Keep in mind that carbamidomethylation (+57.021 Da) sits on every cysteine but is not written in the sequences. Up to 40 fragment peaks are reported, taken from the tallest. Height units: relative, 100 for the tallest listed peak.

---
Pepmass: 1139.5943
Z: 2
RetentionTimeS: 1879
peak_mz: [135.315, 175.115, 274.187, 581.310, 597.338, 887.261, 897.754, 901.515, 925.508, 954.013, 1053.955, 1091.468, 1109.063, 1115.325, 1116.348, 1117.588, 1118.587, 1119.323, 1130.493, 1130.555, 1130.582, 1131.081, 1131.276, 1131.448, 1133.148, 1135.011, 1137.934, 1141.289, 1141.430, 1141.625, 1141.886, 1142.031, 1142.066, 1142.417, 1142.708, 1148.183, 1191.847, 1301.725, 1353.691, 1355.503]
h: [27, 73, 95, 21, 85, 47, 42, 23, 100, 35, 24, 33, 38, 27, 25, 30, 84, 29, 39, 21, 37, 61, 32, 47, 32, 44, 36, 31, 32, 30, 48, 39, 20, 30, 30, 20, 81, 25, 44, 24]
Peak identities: nothing assigned
Best match: unknown
Precursor neutral mass: 2277.174 Da

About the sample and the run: The proteins had been digested by trypsin. The peptide ions were fragmented by CID.